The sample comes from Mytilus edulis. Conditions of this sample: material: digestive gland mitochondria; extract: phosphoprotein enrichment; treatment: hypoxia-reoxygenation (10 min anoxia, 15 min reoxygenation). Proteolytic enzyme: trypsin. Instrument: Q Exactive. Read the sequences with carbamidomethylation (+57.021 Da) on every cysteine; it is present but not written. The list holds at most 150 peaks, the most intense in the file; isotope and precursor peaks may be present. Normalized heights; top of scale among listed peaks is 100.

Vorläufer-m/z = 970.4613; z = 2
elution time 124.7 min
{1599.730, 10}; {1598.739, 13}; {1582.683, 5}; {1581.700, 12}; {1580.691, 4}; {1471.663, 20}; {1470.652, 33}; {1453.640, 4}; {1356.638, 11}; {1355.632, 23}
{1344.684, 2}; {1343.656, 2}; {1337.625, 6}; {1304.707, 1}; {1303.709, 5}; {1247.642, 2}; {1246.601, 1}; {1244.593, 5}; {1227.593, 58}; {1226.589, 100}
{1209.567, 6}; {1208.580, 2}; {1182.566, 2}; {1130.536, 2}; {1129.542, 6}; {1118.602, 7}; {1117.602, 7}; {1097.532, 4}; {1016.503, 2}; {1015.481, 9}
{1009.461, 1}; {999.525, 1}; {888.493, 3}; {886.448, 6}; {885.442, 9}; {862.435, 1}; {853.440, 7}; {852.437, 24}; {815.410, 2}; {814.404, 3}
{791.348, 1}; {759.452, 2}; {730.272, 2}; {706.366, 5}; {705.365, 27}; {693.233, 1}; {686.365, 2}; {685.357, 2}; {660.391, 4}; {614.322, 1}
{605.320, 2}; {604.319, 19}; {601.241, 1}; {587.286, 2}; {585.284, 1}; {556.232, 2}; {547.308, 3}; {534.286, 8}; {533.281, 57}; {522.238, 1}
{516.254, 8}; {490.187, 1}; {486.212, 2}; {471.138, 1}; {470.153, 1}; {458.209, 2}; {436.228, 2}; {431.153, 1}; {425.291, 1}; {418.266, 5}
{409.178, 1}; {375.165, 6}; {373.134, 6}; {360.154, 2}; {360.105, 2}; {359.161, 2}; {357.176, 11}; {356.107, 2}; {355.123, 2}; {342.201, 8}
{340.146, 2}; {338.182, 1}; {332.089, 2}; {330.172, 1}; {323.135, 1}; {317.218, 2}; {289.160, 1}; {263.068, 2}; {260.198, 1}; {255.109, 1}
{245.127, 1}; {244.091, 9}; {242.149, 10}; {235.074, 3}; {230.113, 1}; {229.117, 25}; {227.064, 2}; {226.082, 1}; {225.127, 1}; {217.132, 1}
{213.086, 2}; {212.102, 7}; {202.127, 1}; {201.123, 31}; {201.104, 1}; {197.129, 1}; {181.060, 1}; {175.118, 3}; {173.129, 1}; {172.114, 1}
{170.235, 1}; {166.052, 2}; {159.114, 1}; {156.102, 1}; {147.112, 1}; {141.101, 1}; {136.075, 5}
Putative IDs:
- DIIQDEPNYFTAPFNR (prob. 99%)
PTMs: none
Calculated mass: 1938.9112 Da
Intensity explained: 75%
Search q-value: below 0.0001
Protein's organism: Mytilus edulis
Neutral mass: 1938.908 Da
Residues whose order the peaks leave open: D1-I2, N8-Y9
Peak identities: imm Y (136.075), y1 (175.118), a2 (201.123), a2 M+1 (202.127), PN internal (212.102), PF-CO internal (217.132), b2 (229.117), IQ internal (242.149), QD internal (244.091), PF internal (245.127), y2 (289.160), b3 (342.201), QDE-H2O internal (355.123), IQD internal (357.176), QDE internal (373.134), PNY internal (375.165), y3 (436.228), y4-NH3 (516.254), y4 (533.281), y4 M+1 (534.286), b5 (585.284), y5-NH3 (587.286), y5 (604.319), y5 M+1 (605.320), y6 (705.365), y6 M+1 (706.366), y13-NH3++ (791.348), y7 (852.437), y7 M+1 (853.440), y9 (1129.542), y9 M+1 (1130.536), y10-H2O (1208.580), y10-NH3 (1209.567), y10 (1226.589), y10 M+1 (1227.593), y11-H2O (1337.625), y11 (1355.632), y11 M+1 (1356.638), y12-NH3 (1453.640), y12 (1470.652), y12 M+1 (1471.663), y13-NH3 (1581.700)